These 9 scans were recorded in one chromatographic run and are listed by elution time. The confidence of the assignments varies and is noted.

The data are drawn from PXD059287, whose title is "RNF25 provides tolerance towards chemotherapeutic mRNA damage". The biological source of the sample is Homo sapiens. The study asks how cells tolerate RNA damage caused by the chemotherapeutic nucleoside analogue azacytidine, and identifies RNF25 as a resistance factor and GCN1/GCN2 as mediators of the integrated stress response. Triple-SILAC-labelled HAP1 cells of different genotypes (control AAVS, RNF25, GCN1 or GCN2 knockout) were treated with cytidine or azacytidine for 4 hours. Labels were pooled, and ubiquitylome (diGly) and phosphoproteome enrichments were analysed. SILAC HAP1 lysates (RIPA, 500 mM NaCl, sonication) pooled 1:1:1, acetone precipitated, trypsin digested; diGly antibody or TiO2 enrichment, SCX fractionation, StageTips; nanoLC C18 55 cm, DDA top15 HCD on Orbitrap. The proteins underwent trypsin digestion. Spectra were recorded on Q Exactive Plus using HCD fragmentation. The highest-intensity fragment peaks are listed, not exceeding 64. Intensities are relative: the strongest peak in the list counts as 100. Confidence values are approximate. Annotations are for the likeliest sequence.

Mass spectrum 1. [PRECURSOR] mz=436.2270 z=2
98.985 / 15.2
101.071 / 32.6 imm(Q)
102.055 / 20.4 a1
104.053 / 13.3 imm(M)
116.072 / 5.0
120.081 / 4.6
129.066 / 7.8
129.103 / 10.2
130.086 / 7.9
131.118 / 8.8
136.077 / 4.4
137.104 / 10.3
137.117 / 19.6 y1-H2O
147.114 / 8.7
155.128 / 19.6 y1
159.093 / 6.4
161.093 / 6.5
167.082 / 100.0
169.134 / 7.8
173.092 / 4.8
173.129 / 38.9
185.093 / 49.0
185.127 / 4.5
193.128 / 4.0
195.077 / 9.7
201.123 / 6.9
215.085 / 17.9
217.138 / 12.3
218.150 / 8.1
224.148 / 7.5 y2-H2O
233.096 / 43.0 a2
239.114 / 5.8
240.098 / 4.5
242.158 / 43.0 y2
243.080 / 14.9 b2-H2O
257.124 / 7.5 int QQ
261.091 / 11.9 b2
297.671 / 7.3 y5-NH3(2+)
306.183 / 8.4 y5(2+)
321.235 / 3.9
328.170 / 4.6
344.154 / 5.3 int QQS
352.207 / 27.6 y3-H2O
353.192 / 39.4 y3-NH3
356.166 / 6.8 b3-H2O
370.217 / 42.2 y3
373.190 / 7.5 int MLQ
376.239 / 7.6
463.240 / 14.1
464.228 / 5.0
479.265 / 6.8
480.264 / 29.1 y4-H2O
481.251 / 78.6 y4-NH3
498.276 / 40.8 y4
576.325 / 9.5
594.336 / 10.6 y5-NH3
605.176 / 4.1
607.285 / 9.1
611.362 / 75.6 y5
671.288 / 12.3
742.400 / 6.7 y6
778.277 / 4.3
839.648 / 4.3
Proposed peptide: EMLQQSK(+8.01) - 0.99

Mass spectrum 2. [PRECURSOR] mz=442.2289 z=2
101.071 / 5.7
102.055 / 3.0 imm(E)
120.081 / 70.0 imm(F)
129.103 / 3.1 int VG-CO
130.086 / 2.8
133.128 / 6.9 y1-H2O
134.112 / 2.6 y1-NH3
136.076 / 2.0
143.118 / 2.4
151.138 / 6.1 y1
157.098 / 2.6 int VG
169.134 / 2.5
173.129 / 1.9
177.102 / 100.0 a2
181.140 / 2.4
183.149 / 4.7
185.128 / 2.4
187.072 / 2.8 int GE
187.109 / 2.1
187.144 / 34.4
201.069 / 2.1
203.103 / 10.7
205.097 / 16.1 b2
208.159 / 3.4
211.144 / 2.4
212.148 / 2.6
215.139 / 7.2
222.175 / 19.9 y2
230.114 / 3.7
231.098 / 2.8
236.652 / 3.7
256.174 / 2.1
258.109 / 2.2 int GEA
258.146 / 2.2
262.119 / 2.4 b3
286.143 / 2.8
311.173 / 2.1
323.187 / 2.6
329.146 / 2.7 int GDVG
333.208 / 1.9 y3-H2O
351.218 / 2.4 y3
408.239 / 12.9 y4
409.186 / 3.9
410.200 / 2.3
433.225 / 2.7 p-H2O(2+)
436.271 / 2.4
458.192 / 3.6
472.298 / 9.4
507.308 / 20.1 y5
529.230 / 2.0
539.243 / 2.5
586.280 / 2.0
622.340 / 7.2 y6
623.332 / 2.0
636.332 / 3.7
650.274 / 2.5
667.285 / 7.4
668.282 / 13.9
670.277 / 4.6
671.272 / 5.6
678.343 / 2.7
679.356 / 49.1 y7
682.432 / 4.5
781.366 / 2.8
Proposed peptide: GFGDVGEAK(+4.03) - 0.99

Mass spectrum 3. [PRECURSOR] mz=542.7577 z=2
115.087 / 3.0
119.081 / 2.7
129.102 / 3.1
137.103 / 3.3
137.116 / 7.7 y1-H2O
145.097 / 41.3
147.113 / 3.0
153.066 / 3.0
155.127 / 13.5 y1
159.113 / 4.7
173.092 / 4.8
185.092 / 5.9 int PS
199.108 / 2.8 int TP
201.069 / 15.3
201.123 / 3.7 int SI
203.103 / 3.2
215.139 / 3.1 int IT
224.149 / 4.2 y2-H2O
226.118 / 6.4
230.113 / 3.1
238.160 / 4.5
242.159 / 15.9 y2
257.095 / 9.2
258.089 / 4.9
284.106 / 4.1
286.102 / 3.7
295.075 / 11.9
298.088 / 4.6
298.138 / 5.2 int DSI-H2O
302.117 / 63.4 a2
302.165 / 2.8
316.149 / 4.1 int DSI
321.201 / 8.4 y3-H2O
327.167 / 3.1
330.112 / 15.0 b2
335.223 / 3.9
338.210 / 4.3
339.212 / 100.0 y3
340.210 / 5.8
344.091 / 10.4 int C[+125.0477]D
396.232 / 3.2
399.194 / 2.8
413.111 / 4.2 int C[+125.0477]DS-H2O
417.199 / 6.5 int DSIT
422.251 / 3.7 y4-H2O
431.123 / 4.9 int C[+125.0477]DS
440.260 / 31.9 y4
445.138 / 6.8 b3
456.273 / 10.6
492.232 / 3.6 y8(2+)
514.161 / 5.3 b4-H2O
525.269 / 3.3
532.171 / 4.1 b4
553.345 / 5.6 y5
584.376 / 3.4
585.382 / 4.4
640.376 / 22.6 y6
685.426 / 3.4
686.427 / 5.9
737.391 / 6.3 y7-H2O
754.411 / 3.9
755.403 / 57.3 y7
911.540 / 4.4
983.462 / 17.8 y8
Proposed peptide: TC[+125.0477]DSITPSK[+8.0142] - 0.90

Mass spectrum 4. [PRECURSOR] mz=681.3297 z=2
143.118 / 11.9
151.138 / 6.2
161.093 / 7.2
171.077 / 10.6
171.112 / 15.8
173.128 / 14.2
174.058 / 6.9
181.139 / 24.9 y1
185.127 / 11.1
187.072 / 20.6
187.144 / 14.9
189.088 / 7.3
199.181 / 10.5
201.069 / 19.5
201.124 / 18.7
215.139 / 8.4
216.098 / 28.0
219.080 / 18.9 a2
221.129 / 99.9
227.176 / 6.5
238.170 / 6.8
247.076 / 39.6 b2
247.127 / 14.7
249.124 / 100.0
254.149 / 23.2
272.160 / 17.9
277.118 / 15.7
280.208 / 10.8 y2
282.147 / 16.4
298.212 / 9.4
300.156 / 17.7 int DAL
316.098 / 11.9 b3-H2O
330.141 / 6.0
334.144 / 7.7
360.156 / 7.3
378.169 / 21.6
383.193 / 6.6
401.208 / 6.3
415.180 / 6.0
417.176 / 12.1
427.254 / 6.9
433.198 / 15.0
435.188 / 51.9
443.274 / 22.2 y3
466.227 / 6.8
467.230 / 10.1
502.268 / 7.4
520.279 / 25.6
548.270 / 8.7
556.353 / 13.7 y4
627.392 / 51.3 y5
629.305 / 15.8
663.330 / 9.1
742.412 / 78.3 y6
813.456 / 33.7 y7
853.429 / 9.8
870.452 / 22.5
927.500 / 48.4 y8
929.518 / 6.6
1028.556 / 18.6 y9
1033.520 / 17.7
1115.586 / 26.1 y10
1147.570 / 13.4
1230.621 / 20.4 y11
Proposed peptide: MDSTNADALYVR(+6.02) - 0.99

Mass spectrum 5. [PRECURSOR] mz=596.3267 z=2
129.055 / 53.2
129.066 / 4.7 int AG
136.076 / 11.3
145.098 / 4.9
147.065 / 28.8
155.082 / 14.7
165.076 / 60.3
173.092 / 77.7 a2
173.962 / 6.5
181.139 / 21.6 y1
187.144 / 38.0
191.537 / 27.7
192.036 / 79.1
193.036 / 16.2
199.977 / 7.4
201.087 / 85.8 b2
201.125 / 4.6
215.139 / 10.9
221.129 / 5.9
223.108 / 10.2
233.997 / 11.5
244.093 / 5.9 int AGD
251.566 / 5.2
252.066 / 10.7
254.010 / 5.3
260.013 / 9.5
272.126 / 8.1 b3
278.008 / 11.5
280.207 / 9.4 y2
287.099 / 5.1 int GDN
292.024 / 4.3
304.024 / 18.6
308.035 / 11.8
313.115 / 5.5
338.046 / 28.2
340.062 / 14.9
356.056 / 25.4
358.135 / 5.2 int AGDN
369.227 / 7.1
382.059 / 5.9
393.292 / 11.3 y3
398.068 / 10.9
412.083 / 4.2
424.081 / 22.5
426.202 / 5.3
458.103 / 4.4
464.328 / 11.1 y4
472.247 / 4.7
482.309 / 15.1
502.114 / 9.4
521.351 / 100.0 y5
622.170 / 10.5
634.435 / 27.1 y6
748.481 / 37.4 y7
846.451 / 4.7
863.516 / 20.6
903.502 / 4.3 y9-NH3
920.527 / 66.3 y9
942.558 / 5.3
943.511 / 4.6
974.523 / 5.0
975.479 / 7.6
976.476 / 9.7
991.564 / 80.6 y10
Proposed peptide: AEAGDNLGALVR(+6.02) - 0.99

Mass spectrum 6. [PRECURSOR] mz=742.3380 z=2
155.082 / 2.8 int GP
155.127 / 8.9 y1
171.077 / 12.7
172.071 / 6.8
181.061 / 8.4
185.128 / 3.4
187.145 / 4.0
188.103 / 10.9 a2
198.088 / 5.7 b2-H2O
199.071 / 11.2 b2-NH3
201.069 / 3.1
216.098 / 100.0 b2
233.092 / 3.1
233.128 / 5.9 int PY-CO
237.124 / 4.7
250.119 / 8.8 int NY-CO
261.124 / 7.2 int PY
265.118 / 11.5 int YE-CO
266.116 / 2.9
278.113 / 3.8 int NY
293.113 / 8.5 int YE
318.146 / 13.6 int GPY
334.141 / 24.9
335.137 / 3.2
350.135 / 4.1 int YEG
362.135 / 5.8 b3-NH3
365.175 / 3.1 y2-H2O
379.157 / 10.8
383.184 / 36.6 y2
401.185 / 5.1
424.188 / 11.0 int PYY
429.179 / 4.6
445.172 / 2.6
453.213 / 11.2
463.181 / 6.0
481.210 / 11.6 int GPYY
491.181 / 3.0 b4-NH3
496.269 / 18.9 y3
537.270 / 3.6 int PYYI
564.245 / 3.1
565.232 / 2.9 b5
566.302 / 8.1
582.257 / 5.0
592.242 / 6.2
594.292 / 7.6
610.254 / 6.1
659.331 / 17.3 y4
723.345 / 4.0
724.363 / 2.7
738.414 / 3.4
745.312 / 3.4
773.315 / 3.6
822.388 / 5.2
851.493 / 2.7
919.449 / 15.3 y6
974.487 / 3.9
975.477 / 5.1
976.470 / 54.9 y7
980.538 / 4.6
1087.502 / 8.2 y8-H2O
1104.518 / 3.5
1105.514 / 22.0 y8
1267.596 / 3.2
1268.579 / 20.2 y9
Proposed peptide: TNYEGPYYIC[+125.0477]K[+8.0142] - 0.90

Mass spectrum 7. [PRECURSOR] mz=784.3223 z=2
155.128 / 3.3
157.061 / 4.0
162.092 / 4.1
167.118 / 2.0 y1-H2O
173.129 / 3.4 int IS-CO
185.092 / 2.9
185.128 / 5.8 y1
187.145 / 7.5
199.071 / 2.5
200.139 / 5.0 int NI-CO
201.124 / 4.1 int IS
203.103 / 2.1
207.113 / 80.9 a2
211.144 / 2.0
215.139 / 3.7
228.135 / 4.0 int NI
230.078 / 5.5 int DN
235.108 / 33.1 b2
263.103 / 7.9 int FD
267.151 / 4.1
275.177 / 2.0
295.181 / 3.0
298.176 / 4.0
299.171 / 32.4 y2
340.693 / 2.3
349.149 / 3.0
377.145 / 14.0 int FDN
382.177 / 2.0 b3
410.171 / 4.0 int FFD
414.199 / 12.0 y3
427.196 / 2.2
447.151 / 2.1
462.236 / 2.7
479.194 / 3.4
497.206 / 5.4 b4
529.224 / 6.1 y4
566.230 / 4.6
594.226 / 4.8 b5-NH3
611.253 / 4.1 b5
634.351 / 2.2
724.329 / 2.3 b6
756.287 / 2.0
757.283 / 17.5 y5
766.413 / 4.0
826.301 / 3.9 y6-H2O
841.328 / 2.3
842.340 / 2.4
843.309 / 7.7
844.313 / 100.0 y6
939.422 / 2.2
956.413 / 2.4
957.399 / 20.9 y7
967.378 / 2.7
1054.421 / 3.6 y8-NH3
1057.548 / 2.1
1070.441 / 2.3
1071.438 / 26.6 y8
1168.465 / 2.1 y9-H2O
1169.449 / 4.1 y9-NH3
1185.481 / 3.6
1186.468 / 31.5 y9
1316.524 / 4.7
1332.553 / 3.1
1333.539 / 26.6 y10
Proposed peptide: SFFDNISC[+125.0477]DDNR[+10.0083] - 0.90

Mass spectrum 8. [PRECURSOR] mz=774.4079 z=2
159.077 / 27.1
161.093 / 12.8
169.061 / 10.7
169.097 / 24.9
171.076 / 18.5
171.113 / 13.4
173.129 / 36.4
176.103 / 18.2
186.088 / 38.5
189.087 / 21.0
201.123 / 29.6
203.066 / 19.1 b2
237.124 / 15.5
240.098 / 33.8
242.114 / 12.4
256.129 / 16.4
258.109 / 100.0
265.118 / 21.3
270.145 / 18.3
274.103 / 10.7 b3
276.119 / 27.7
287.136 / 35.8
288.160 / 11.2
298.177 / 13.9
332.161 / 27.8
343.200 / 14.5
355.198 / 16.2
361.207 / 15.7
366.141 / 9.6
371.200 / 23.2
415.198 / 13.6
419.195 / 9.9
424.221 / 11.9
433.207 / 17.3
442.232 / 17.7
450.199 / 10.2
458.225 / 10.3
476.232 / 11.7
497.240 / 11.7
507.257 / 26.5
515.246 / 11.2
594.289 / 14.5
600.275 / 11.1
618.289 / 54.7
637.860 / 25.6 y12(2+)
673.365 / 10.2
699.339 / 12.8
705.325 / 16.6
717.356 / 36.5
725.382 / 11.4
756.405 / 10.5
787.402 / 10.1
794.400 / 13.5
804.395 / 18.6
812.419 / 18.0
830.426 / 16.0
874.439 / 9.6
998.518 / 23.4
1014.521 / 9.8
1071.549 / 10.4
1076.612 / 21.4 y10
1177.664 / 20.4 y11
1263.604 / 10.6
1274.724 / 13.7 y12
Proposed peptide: SDAPTGDVLLDEALK(+4.03) - 0.45

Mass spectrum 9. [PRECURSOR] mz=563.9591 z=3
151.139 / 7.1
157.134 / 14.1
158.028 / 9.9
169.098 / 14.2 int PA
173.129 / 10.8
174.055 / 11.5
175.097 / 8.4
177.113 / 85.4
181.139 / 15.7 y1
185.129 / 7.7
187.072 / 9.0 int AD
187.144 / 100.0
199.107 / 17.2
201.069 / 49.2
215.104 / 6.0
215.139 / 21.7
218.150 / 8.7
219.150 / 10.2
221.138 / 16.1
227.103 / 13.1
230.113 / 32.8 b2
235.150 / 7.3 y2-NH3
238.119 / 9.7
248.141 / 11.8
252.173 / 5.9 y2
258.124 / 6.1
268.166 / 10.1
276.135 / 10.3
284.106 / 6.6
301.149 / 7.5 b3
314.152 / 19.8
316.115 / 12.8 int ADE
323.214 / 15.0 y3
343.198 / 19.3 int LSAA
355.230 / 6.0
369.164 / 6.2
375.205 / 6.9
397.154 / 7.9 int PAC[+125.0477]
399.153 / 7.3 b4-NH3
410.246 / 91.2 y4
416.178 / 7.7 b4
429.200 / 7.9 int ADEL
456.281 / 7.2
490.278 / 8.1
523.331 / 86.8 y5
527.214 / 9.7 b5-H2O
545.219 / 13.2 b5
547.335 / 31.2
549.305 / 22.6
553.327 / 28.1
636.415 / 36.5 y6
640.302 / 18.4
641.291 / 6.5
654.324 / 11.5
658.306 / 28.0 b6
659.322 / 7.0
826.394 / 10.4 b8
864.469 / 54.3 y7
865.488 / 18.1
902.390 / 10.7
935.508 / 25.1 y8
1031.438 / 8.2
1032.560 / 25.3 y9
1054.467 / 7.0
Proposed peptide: TQADELPAC[+125.0477]LLSAAR[+6.0201] - 0.90